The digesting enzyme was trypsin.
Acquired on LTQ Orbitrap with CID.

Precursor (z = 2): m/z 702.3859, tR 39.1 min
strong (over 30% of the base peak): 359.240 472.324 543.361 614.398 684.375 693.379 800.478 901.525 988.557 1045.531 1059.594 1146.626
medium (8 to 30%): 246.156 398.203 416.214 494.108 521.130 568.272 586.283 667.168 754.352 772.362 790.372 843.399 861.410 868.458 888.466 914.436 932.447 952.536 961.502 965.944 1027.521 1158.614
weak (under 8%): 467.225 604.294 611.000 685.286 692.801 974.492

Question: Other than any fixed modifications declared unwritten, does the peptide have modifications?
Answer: The answer is no.

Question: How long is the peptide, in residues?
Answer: Its length is 14 residues.

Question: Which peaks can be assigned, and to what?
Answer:
y2 246.156
y3 359.240
y4 472.324
y5 543.361
y6 614.398
y7 800.478
y8 901.525
y9 988.557
y10 1059.594
y11 1146.626
b5 416.214
b7 604.294
b8 790.372
b9 861.410
b10 932.447
b11 1045.531
b12 1158.614
b5-H2O 398.203
b7-H2O 586.283
b8-H2O 772.362
b9-H2O 843.399
b10-H2O 914.436
b11-H2O 1027.521
precursor-H2O++ 693.379

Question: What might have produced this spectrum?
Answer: TGVSASTWAAIIAR - almost certain, 99%

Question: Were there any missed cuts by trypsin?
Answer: Zero.